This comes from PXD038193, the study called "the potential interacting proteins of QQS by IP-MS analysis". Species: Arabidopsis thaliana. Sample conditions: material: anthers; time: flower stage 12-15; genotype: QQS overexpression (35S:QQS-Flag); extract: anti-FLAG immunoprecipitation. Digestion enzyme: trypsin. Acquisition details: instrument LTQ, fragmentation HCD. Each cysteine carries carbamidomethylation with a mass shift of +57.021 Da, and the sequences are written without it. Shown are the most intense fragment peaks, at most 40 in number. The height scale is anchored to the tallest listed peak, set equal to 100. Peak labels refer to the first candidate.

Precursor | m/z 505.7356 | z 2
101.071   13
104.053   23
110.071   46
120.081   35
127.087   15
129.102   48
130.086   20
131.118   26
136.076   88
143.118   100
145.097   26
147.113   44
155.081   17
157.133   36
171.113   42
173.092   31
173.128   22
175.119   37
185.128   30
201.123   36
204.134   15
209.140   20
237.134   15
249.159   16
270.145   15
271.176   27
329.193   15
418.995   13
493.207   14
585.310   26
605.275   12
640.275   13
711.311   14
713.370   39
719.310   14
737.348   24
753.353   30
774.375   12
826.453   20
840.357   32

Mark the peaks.
120.081,imm F
129.102,y1-H2O
130.086,y1-NH3
143.118,a2
147.113,y1
171.113,b2
204.134,y2
493.207,y4
640.275,y5
711.311,y6
840.357,y7

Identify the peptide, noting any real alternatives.
AVEAFCEGK
Confidence in the match: confident, 99%
Also possible: n/a